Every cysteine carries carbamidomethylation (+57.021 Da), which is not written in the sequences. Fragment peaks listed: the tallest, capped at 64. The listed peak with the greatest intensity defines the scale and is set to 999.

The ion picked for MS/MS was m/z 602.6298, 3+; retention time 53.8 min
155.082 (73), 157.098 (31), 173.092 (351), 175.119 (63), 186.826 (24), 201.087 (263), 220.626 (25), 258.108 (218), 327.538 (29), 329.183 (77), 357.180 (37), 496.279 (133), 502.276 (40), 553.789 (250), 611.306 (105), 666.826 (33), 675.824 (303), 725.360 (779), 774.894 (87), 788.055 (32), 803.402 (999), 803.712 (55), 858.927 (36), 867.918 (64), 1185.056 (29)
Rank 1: AEGVVEDDRSFVQQAR
Confidence in the match: 0.99
Alternative assignments: nothing close
Modifications: none
Elemental formula: C75H120N24O28
Monoisotopic mass: 1804.8704 Da
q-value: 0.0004
Organism: Hypsibius exemplaris
Measured neutral mass: 1804.868 Da
Residues the ladder does not order: R9-V12, Q13-A15
Peak annotations: 175.119 [y1] | 502.276 [y4] | 496.279 [y8^2] | 553.789 [y9^2] | 611.306 [y10^2] | 675.824 [y11^2] | 725.360 [y12^2] | 774.894 [y13^2] | 803.402 [y14^2] | 867.918 [y15^2] | 201.087 [b2] | 258.108 [b3] | 357.180 [b4] | 666.826 [y11-18^2] | 858.927 [y15-18^2] | 173.092 [a2] | 329.183 [a4] | 157.098 [internal-GV]

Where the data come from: Species in the dataset: Ramazzottius varieornatus and Hypsibius exemplaris. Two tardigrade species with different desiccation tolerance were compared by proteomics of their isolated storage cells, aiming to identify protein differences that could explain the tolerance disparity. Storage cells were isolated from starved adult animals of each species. Sample details: material: storage cells; treatment: starved 48 h. Digestion: trypsin. MS2 spectra: HCD, acquired on Orbitrap Exploris 480.